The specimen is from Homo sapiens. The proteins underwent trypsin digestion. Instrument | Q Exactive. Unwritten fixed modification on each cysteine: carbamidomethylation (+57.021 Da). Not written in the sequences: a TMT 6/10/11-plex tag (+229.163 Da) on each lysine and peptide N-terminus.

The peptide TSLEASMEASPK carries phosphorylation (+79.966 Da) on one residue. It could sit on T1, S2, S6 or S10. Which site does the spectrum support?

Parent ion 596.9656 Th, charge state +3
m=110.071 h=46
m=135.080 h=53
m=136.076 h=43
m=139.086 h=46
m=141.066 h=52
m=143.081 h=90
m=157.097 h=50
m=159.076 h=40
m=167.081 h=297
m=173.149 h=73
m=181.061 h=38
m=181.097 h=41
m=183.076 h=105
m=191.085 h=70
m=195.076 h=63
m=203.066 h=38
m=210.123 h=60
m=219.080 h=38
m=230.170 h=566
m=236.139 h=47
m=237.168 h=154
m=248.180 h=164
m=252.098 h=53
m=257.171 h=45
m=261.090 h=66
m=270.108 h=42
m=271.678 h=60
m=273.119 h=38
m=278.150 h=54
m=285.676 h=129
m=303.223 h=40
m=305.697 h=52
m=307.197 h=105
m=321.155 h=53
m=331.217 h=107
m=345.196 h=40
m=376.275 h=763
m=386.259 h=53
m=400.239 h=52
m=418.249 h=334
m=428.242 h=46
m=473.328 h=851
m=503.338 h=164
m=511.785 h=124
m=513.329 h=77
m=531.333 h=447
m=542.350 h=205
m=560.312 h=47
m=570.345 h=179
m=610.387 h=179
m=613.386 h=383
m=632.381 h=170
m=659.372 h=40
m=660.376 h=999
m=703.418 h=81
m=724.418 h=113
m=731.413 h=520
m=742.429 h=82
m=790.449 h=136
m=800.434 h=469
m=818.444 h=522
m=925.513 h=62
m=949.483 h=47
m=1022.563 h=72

The modification lies on S10, hence TSLEASMEAS[Phospho]PK. Modification at S10 explains b6 at 818.444 and b7 at 949.483; modification at S6 does not. Judged by b4 at 660.376, b5 at 731.413 and b6 at 818.444, the fit is to S10 and not to S2. Supporting ion data: b4 at 660.376, b5 at 731.413 and b6 at 818.444. Fit: S10, not T1.

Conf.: secure, 99%
Annotation:
- 141.066: AS-H2O internal
- 159.076: AS internal
- 191.085: SM-CO internal
- 219.080: SM internal
- 230.170: cleaved tag
- 237.168: y2²⁺
- 261.090: ME internal
- 271.678: y3-H3PO4²⁺
- 303.223: a1
- 307.197: y4-H3PO4²⁺
- 331.217: b1
- 376.275: y1
- 400.239: b2-H2O
- 418.249: b2
- 473.328: y2
- 503.338: a3
- 531.333: b3
- 542.350: y3-H3PO4
- 613.386: y4-H3PO4
- 632.381: a4
- 660.376: b4
- 703.418: a5
- 731.413: b5
- 742.429: y5-H3PO4
- 790.449: a6
- 800.434: b6-H2O
- 818.444: b6
- 949.483: b7